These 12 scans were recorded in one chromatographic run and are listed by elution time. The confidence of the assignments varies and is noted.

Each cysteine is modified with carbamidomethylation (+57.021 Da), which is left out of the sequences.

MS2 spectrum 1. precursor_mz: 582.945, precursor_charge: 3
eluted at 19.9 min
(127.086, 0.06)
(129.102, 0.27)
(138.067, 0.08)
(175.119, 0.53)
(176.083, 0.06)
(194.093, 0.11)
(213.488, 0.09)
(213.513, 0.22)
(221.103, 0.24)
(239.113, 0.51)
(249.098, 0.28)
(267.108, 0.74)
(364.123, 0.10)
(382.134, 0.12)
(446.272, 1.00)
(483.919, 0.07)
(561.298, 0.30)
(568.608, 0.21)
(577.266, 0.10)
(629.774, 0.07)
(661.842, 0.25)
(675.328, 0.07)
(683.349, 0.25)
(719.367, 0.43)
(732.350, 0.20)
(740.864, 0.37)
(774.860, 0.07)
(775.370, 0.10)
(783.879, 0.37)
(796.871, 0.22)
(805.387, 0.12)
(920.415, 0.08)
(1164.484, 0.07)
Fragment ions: 175.119 y1+ | 239.113 a2+ | 249.098 b2-H2O+ | 267.108 b2+ | 364.123 b3-H2O+ | 382.134 b3+ | 446.272 y4+ | 577.266 parent-NH3+++ | 683.349 y12++ | 732.350 y13-NH3++ | 740.864 y13++ | 796.871 y14-NH3++ | 805.387 y14++
Plausible peptides:
1) HEDSGTTK[Formyl]M[Oxidation]RNGITR 15%
2) HEDS[Formyl]GTTKM[Oxidation]RNGITR 10%
These differ only in where the modification sits.

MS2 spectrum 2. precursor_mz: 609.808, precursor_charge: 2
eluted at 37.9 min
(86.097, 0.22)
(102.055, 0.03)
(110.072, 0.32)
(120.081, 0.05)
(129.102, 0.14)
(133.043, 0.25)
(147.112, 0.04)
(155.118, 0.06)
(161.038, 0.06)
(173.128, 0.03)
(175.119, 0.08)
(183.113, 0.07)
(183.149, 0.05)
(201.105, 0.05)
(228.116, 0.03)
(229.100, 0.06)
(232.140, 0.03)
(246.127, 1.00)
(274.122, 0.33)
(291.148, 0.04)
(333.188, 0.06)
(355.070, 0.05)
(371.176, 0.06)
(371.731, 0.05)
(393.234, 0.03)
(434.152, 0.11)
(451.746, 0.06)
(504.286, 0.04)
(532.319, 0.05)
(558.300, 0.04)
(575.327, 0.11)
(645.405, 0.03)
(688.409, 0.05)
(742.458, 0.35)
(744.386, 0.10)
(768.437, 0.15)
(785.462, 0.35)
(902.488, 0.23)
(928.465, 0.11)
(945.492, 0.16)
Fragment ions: 86.097 L/I immonium | 133.043 a1+ | 175.119 y1+ | 232.140 y2+ | 246.127 a2+ | 274.122 b2+ | 333.188 y3+ | 371.176 int(ICP) | 393.234 y7++ | 434.152 b3+ | 504.286 y4+ | 558.300 y5-NH3+ | 575.327 y5+ | 688.409 y6+ | 768.437 y7-NH3+ | 785.462 y7+ | 928.465 y8-NH3+ | 945.492 y8+
Plausible peptides:
1) CICPIAK[Carbamyl]TGR 90%
Mods: carbamylation on K7; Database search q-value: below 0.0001; Residues whose order the peaks leave open: C1-I2

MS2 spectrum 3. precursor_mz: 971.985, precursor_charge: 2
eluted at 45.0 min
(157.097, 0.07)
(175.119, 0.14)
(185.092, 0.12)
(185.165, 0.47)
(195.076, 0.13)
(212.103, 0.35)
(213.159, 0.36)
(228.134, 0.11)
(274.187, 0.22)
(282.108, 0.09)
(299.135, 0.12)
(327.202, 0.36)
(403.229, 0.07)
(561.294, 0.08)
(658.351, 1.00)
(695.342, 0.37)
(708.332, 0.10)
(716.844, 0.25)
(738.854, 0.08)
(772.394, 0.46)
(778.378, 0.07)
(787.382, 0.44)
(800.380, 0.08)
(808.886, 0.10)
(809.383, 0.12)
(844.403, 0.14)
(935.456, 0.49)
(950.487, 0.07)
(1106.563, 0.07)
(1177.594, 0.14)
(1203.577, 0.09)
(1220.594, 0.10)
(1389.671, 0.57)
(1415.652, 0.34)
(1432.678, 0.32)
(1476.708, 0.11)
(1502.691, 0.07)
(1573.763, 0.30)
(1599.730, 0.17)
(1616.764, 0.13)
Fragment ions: 157.097 int(PS-CO) | 175.119 y1+ | 185.092 int(PS) | 185.165 a2+ | 212.103 int(NP) | 213.159 b2+ | 228.134 int(IN) | 274.187 y2+ | 299.135 int(NPS) | 327.202 b3+ | 403.229 y3+ | 561.294 y5+ | 658.351 y6+ | 708.332 y12-NH3++ | 716.844 y12++ | 772.394 y7+ | 800.380 y14-NH3++ | 808.886 y14++ | 809.383 y14++ isotope | 935.456 y8+ | 1106.563 y9+ | 1203.577 y10-NH3+ | 1220.594 y10+ | 1415.652 y12-NH3+ | 1432.678 y12+ | 1502.691 y13-NH3+ | 1599.730 y14-NH3+ | 1616.764 y14+
Plausible peptides:
1) VINPSPDNK[Carbamyl]YNPGTEVR 90%
Mods: carbamylation on K9; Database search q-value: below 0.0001; Residues whose order the peaks leave open: V1-I2, P4-S5, P6-D7, G13-T14

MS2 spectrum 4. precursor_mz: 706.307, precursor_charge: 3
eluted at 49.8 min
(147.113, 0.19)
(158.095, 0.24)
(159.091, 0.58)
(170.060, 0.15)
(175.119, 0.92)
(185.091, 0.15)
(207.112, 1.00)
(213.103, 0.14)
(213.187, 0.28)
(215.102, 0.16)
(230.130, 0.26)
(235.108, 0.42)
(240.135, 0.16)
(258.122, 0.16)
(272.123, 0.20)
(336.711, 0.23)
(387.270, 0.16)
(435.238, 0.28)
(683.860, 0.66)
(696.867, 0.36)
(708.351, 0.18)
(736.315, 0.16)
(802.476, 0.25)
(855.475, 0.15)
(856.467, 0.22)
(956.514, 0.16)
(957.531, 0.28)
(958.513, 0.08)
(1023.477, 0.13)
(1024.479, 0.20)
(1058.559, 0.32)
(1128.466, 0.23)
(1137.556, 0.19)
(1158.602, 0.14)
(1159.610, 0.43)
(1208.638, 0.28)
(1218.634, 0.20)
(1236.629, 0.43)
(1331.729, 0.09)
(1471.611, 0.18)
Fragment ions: 147.113 y1+ | 159.091 W immonium | 230.130 a2+ | 258.122 b2+ | 435.238 y3+ | 708.351 y5+ | 736.315 y11++ | 1128.466 y8+ | 1471.611 y11+
Plausible peptides:
1) WATGMVSQQCMECICKK 90%
Mods: only the fixed ones; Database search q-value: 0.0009; Residues whose order the peaks leave open: W1-A2, T3-V6, S7-Q9, C10-E12, C13-I14, C15-K16

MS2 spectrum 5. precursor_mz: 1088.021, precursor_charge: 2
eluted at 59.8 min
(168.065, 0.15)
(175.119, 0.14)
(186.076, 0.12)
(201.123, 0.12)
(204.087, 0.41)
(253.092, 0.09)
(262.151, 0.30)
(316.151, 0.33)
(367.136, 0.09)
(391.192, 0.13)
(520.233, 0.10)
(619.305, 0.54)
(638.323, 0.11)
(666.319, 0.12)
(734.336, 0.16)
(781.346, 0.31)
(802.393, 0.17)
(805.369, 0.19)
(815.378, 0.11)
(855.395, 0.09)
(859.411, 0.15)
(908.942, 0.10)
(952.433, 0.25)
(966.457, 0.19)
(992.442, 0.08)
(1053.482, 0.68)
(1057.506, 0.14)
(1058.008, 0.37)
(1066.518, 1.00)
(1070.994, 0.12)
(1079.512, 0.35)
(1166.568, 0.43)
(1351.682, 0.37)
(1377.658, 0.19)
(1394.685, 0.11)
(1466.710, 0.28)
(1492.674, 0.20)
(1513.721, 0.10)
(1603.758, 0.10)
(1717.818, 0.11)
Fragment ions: -
Plausible peptides: unidentified

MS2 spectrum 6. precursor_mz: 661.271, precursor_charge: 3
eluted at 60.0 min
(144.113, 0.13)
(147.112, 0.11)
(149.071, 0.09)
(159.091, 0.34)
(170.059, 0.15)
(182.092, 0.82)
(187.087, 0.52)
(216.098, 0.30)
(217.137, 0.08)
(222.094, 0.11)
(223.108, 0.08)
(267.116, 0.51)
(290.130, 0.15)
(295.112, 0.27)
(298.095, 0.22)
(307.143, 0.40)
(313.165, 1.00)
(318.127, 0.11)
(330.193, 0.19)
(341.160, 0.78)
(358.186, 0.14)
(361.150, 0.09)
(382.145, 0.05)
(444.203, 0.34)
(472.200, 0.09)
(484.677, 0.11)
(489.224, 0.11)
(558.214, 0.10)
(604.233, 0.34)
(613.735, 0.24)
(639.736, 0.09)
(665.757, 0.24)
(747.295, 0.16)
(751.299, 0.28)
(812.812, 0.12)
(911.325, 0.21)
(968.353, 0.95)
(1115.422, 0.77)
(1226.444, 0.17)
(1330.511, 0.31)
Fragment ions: 144.113 a1+ | 147.112 y1+ | 159.091 W immonium | 216.098 int(SQ) | 267.116 int(MY-CO) | 290.130 int(WM-CO) | 295.112 int(MY) | 298.095 int(CH) | 307.143 y2+ | 318.127 int(WM) | 330.193 a2+ | 341.160 b2-NH3+ | 358.186 b2+ | 382.145 int(MYS) | 444.203 y3+ | 472.200 b3-NH3+ | 484.677 y7++ | 489.224 b3+ | 558.214 y8++ | 604.233 y4+ | 613.735 y9-NH3++ | 665.757 y10++ | 747.295 y11++ | 751.299 y5+ | 812.812 y12++ | 911.325 y6+ | 968.353 y7+ | 1115.422 y8+ | 1226.444 y9-NH3+ | 1330.511 y10+
Plausible peptides:
1) K[Carbamyl]WMYSQFGCFCHCK 80%
2) [Carbamyl]-KWMYSQFGCFCHCK 5%
These differ only in where the modification sits.

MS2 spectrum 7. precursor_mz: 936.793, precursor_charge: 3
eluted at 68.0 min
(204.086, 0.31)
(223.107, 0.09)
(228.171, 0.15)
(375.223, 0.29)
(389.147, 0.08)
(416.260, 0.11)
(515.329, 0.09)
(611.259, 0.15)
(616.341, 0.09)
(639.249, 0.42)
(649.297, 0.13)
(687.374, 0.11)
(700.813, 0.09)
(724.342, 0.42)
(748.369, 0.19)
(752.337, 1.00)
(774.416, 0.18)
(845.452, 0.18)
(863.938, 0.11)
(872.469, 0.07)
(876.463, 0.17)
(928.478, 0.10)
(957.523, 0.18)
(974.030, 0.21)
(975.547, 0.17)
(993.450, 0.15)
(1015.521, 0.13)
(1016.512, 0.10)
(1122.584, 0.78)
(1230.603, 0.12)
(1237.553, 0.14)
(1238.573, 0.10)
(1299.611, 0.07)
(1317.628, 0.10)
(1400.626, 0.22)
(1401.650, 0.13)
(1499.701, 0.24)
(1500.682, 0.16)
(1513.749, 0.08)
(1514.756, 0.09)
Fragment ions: 223.107 a2+ | 416.260 y4+ | 616.341 y6+ | 639.249 b5+ | 687.374 y7+ | 724.342 b13++ | 752.337 b6+ | 1317.628 b26++
Plausible peptides:
1) SYCEVLGGHLFSPVSQSMAAAAEGALR 30%

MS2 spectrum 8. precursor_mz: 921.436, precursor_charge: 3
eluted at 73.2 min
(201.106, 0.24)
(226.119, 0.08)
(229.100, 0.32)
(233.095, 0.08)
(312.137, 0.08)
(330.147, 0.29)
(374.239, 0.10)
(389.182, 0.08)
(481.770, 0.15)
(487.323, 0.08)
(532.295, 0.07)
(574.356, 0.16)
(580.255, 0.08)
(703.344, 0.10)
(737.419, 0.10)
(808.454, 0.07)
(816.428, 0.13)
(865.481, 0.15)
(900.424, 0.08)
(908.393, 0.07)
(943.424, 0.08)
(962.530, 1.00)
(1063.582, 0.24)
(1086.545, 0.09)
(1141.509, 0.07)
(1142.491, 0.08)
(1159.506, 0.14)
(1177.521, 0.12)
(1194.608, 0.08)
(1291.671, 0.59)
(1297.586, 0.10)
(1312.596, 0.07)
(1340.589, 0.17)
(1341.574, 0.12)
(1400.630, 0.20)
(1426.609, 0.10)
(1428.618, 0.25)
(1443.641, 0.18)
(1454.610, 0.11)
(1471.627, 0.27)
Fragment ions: 201.106 int(MP-CO) | 226.119 int(PGA) | 229.100 int(MP) | 233.095 int(MT) | 312.137 int(PMT-H2O) | 330.147 int(PMT) | 374.239 y3+ | 389.182 int(PGAY) | 481.770 y9++ | 487.323 y4+ | 532.295 y10++ | 574.356 y5+ | 580.255 b10-H2O++ | 703.344 y13-NH3++ | 737.419 y6+ | 808.454 y7+ | 865.481 y8+ | 943.424 b8+ | 962.530 y9+ | 1063.582 y10+ | 1159.506 b10-H2O+ | 1177.521 b10+ | 1194.608 y11+ | 1291.671 y12+ | 1312.596 a11+ | 1340.589 b11+ | 1443.641 a12+ | 1454.610 b12-NH3+ | 1471.627 b12+
Plausible peptides:
1) ENK[Carbamyl]GDRAEFSYMPMTPGAYSINIK 85%
Mods: carbamylation on K3; Residues whose order the peaks leave open: E1-E8, F9-S10, N22-K24

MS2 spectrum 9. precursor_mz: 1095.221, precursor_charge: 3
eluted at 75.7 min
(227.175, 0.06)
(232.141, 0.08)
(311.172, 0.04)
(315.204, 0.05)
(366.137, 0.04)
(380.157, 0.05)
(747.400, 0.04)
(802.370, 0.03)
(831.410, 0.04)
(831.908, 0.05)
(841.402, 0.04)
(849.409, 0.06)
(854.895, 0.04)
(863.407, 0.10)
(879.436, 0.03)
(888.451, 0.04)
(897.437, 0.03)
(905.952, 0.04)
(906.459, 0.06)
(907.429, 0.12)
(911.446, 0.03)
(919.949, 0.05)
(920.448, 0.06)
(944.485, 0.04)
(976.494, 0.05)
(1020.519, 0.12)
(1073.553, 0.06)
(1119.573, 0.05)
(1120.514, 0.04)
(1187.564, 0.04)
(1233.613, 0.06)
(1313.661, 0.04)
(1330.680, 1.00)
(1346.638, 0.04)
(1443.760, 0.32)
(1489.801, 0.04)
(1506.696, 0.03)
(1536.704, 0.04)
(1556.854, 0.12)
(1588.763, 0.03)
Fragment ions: 227.175 b2+ | 232.141 y2+ | 311.172 int(PNV) | 747.400 y7+ | 802.370 b7+ | 854.895 b15-NH3++ | 863.407 b15++ | 907.429 y8+ | 911.446 b16-NH3++ | 919.949 b16++ | 920.448 b16++ isotope | 976.494 b17++ | 1020.519 y9+ | 1119.573 y10+ | 1233.613 y11+ | 1313.661 y12-NH3+ | 1330.680 y12+ | 1346.638 b12+ | 1443.760 y13+ | 1556.854 y14+ | 1588.763 b14+
Plausible peptides:
1) LLGDDKCM[Oxidation]GNILQNHLLPNVICSSVIEGR isolated at M+2 90%
Mods: oxidation on M8; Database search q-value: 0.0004; Residues whose order the peaks leave open: G3-C7, M8-L12, Q13-N14, S23-E27, G28-R29

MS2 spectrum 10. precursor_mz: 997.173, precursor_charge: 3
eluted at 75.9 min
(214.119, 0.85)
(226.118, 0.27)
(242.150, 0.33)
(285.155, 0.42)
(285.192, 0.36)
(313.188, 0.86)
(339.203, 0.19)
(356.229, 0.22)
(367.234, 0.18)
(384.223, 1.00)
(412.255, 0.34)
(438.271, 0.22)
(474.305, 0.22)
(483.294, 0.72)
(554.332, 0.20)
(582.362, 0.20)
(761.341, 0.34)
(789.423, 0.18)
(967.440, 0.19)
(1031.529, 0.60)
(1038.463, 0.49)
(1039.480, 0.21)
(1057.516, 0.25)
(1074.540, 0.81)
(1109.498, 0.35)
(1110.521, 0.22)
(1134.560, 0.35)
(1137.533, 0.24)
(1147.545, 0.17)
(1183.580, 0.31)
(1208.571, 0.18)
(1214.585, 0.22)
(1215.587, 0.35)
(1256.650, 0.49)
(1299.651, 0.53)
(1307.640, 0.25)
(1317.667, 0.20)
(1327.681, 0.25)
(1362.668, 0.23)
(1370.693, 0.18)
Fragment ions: 214.119 b3+ | 226.118 int(PQ) | 242.150 int(LQ) | 285.192 a4+ | 313.188 b4+ | 356.229 a5+ | 384.223 b5+ | 474.305 y4+ | 483.294 b6+ | 582.362 b7+ | 789.423 y6+ | 1057.516 y9-NH3+ | 1074.540 y9+ | 1299.651 y11+ | 1370.693 y12+
Plausible peptides:
1) AAAVAVVAGDEWTHLQAPQPGMWEGK[Carbamyl]VK 35%

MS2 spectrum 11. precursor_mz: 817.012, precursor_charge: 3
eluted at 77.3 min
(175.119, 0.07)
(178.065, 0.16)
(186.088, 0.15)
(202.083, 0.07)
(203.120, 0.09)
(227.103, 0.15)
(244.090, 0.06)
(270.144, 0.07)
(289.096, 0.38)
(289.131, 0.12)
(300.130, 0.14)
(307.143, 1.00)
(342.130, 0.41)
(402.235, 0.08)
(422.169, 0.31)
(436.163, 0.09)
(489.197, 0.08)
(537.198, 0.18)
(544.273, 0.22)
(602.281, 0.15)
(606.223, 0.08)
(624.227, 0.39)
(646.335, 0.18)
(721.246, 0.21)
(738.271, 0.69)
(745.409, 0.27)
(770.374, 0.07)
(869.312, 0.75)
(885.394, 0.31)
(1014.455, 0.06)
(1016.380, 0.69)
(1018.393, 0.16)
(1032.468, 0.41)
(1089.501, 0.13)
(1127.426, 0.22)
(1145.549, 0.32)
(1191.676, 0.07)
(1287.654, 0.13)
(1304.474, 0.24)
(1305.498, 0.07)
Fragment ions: 202.083 int(NS) | 227.103 int(PE) | 289.096 int(CQ) | 289.131 y2-H2O+ | 307.143 y2+ | 342.130 int(N[Deamidated]PE) | 422.169 y3+ | 436.163 int(CQF) | 489.197 int(PEDF) | 537.198 y4+ | 544.273 b5+ | 602.281 int(PEDFL) | 606.223 y5-H2O+ | 624.227 y5+ | 721.246 y6-NH3+ | 738.271 y6+ | 770.374 b7+ | 869.312 y7+ | 885.394 b8+ | 1014.455 b9-H2O+ | 1016.380 y8+ | 1032.468 b9+ | 1145.549 b10+ | 1304.474 y10+
Plausible peptides:
1) VKNSN[Deamidated]PEDFLCQFMNSDDCK 50%
2) VKN[Deamidated]SNPEDFLCQFMNSDDCK 45%
These differ only in where the modification sits.

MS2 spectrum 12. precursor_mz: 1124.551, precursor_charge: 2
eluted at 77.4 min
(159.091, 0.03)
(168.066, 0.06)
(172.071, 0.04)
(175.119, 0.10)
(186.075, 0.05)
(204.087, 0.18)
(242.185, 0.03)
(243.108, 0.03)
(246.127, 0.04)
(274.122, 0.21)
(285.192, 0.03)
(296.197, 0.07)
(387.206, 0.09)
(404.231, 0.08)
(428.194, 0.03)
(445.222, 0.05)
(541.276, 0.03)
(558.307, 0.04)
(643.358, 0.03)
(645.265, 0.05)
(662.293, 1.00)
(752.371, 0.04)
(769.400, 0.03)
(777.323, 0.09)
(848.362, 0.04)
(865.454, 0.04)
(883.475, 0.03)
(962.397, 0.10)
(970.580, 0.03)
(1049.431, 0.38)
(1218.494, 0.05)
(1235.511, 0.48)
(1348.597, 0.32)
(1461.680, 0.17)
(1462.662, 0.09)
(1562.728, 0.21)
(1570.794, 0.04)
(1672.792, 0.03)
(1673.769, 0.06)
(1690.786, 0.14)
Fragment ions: 159.091 W immonium | 175.119 y1+ | 246.127 a2+ | 274.122 b2+ | 285.192 int(LK[Carbamyl]) | 387.206 b3+ | 445.222 int(CLK[Carbamyl]) | 541.276 b4-NH3+ | 558.307 b4+ | 645.265 y5-NH3+ | 662.293 y5+ | 769.400 b6-H2O+ | 777.323 y6+ | 848.362 y7+ | 883.475 b7-NH3+ | 962.397 y8+ | 1049.431 y9+ | 1218.494 y10-NH3+ | 1235.511 y10+ | 1348.597 y11+ | 1461.680 y12+ | 1562.728 y13+ | 1673.769 y14-NH3+ | 1690.786 y14+
Plausible peptides:
1) LCLK[Carbamyl]QTLLWSNADPTCER 90%
Mods: carbamylation on K4; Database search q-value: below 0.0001; Residues whose order the peaks leave open: L1-C2, P14-E17

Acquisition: Source organism: Dreissena polymorpha. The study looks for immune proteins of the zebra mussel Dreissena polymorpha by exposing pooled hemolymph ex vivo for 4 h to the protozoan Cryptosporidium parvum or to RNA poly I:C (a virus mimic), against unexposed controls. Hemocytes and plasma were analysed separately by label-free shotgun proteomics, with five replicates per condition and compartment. The peptides come from proteins digested with trypsin. Mass spectrometer used: Q Exactive HF.